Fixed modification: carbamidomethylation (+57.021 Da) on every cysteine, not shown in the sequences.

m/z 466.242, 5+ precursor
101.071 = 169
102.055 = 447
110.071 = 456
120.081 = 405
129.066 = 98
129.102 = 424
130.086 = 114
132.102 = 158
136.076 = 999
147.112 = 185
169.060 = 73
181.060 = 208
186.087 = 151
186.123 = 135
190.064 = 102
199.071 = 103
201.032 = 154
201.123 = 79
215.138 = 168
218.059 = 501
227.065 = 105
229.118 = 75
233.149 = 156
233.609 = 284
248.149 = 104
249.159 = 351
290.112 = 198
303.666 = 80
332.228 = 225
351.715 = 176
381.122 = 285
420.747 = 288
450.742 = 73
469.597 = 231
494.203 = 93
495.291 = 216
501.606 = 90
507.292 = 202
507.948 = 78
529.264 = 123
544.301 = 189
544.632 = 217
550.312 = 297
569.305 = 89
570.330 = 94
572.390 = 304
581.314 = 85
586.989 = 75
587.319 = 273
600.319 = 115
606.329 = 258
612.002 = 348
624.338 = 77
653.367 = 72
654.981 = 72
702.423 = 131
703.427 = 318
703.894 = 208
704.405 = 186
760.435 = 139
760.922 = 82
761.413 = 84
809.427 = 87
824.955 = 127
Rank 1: GCYIGQELTARTHHMGVIRK (99%)
Mods: only the fixed ones; Formula: C99H163N33O28S2; Explained intensity: 53%; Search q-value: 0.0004
Peak labels: Imm-Q = 101.071, Imm-E = 102.055, Imm-H = 110.071, y1-H2O = 129.102, y1-NH3 = 130.086, Imm-Y = 136.076, y1 = 147.112, int. GQ = 186.087, a2 = 190.064, int. LT = 215.138, b2 = 218.059, b3 = 381.122, y7²⁺ = 420.747, y12³⁺ = 469.597, b4 = 494.203, y13³⁺ = 507.292, y14³⁺ = 550.312, y5 = 572.390, y16³⁺ = 612.002, y11²⁺ = 653.367, y6 = 703.427, y12²⁺ = 703.894, y13²⁺ = 760.435, y14²⁺ = 824.955

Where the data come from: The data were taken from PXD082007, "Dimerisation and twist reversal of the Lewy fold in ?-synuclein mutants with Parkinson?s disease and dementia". Taxonomy: Homo sapiens. Experimental condition: material: brain; extract: sarkosyl-insoluble fraction; method: label-free LC-MS/MS, Q Exactive Plus. The digest was prepared with trypsin. MS/MS fragmentation: HCD.